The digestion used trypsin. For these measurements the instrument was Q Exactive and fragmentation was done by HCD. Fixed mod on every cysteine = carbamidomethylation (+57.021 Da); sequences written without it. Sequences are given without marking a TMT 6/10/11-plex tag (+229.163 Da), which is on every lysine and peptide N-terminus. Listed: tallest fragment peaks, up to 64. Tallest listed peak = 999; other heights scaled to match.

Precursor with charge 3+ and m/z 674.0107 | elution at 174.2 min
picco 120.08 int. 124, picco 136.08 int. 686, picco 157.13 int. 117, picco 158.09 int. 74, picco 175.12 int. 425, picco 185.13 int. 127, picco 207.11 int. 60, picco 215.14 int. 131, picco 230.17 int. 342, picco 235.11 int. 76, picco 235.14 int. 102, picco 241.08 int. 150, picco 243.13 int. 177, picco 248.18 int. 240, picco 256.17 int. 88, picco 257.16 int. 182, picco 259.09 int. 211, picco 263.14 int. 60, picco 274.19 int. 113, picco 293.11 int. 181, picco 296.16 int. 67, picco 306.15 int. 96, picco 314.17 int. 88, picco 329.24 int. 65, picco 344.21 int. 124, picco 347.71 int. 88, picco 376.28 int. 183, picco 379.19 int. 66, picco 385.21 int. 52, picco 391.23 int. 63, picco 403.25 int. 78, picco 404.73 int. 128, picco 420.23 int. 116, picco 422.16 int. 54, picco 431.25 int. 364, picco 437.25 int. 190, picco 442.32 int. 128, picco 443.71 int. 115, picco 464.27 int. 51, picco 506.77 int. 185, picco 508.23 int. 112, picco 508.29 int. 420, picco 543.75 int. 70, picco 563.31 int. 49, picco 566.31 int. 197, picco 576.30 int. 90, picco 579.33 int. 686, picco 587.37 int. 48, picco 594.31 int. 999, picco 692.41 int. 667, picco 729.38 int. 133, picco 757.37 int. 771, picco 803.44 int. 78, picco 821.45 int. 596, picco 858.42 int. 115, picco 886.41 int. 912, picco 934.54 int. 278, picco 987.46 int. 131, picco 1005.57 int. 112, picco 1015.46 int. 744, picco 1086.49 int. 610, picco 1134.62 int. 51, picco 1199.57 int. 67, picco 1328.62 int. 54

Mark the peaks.
imm(Y) at 136.08 | int(AL-CO) at 157.13 | y1-NH3 at 158.09 | y1 at 175.12 | int(AL) at 185.13 | int(AY-CO) at 207.11 | int(LE-CO) at 215.14 | tag ion at 230.17 | int(AY) at 235.11 | int(YV-CO) at 235.14 | int(EE-H2O) at 241.08 | int(LE) at 243.13 | int(LAA) at 256.17 | y2-NH3 at 257.16 | int(EE) at 259.09 | int(YV) at 263.14 | y2 at 274.19 | int(YE) at 293.11 | int(EAL-H2O) at 296.16 | int(AAY) at 306.15 | int(EAL) at 314.17 | b1 at 344.21 | int(ELAA) at 385.21 | a2 at 403.25 | y3-NH3 at 420.23 | int(YEE) at 422.16 | b2 at 431.25 | y3 at 437.25 | y4 at 508.29 | a3 at 566.31 | b3-H2O at 576.30 | y5 at 579.33 | b3 at 594.31 | y6 at 692.41 | a4 at 729.38 | b4 at 757.37 | y7-H2O at 803.44 | y7 at 821.45 | a5 at 858.42 | b5 at 886.41 | y8 at 934.54 | a6 at 987.46 | y9 at 1005.57 | b6 at 1015.46 | b7 at 1086.49 | y10 at 1134.62 | b8 at 1199.57 | b9 at 1328.62

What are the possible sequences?
NSYYEEALELAAYVR
Confidence in the match: 99%